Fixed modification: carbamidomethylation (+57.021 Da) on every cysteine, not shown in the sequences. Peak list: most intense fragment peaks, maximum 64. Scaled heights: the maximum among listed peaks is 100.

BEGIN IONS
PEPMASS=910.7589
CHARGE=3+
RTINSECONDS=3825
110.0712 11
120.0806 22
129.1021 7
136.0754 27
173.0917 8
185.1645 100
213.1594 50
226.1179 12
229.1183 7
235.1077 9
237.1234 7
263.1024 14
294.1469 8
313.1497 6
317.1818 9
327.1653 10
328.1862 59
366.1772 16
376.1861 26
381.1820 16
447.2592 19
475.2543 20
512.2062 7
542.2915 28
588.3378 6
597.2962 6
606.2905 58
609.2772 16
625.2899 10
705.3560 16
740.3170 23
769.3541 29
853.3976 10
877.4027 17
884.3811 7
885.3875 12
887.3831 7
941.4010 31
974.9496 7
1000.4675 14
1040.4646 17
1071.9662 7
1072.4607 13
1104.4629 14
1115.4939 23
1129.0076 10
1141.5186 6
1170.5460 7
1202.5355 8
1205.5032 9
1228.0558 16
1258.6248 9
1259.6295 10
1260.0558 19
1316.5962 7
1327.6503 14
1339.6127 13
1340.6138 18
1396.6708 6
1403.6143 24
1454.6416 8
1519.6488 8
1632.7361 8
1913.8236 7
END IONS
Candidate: VLDFIMGWHLDPTTYGDYPQSM(+15.99)K
Conf.: 99%
Backbone bonds with an ion: 13 of 22 | Order taken from the database: V1-L2, M6-D11, P12-T13, P19-Q20, M22-K23
Fragment ions: 110.0712 = imm. H; 120.0806 = imm. F; 129.1021 = y1-H2O; 136.0754 = imm. Y; 185.1645 = a2; 213.1594 = b2; 226.1179 = internal-PQ; 229.1183 = internal-LD; 235.1077 = internal-DF-CO; 263.1024 = internal-DF; 294.1469 = y2; 313.1497 = internal-PQS; 317.1818 = y3-CH4SO; 328.1862 = b3; 366.1772 = internal-HLD; 376.1861 = internal-LDF; 381.1820 = y3; 447.2592 = a4; 475.2543 = b4; 512.2062 = internal-MGWH; 542.2915 = y5-CH4SO; 588.3378 = b5; 606.2905 = y5; 705.3560 = y6-CH4SO; 769.3541 = y6; 877.4027 = y8-CH4SO; 884.3811 = y7; 941.4010 = y8; 1040.4646 = y9-CH4SO; 1071.9662 = y18++; 1072.4607 = y18++ isotope; 1104.4629 = y9; 1141.5186 = y10-CH4SO; 1205.5032 = y10; 1327.6503 = b11; 1339.6127 = y12-CH4SO; 1340.6138 = y12-CH4SO isotope; 1403.6143 = y12; 1454.6416 = y13-CH4SO

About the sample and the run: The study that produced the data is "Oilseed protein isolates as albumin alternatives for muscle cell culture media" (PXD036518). Digestion enzyme: trypsin. Tandem mass spectra were obtained on Orbitrap Exploris 480 by means of HCD fragmentation.